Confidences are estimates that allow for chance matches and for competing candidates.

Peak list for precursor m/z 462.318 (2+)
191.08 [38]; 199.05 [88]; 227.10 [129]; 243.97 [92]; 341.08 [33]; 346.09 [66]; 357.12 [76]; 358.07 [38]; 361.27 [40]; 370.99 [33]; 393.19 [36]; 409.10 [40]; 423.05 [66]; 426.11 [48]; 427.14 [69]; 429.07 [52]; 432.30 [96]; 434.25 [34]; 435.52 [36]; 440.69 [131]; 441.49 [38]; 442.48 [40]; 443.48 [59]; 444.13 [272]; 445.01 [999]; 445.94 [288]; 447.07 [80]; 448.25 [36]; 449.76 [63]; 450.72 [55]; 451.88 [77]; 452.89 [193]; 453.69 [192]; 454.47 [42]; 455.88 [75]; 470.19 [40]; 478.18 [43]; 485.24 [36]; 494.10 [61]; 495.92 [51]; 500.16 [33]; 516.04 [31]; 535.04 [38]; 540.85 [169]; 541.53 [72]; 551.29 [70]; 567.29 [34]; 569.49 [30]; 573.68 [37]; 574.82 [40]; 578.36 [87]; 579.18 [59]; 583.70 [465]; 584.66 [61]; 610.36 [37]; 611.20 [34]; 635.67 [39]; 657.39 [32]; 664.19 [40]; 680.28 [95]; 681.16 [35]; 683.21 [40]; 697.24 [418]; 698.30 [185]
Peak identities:
243.97  y2 +PK
357.12  y3 +I
470.19  y4 +I
583.70  y5 +L
697.24  y6 +N
227.10  b2 +IL
341.08  b3 +N
567.29  b5 +LI
680.28  b6 +I
199.05  a2
584.66  y5 iso1
681.16  b6 iso1
698.30  y6 iso1
Proposed peptide: ILNLIIPK, probability 0.90
Molecular formula: C45H82N10O10
Explained intensity: 28%
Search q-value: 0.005
Species: Ceratopteris richardii
Measured neutral mass: 922.621 Da

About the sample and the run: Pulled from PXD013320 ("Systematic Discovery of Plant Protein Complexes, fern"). Organism of origin: Ceratopteris richardii. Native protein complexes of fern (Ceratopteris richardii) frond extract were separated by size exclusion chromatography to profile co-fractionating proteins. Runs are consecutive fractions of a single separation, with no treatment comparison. The sample: run type: fraction series; material: frond extract; extract: native extract, size exclusion chromatography. The proteins were cleaved with trypsin. Source instrument: Orbitrap Fusion. Fragments were measured at unit resolution, so match them within 0.5 m/z.